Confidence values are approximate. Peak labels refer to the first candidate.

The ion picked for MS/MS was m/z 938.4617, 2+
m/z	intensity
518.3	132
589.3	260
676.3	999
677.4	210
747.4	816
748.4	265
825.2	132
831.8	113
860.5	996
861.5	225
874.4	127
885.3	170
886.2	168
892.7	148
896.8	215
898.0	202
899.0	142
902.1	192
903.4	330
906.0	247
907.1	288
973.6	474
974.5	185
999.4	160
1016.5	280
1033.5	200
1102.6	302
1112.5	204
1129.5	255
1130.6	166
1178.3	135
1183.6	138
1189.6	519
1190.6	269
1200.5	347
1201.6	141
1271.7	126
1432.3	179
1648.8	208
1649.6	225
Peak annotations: y4 518.3 | y5 589.3 | y6 676.3 | y6 iso1 677.4 | y7 747.4 | y7 iso1 748.4 | y15++ 825.2 | y8 860.5 | y8 iso1 861.5 | b8-H2O 885.3 | b8 903.4 | y9 973.6 | y9 iso1 974.5 | b9-NH3 999.4 | b9 1016.5 | y10 1102.6 | b10-NH3 1112.5 | b10 1129.5 | b10 iso1 1130.6 | b11-NH3 1183.6 | y11 1189.6 | y11 iso1 1190.6 | b11 1200.5 | b11 iso1 1201.6 | y15 1648.8
Plausible peptides:
#1 NISEDQSEILASAEELK (confidence 99%)
Mods: none
Formula: C78H130N20O33
Monoisotopic mass: 1874.9109 Da
Organism: Trypanosoma cruzi
Observed mass: 1874.909 Da
Residues the ladder does not order: N1-I2, S3-Q6, E14-K17

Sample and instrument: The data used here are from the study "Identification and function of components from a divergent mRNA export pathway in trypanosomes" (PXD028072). Sample organism: Trypanosoma cruzi Dm28c. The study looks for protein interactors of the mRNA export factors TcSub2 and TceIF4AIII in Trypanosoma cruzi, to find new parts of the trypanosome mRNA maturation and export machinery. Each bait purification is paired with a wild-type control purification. Digestion enzyme: trypsin. Analysis was carried out on LTQ Orbitrap XL ETD. Fragment masses are of low resolution, good to about 0.5 m/z.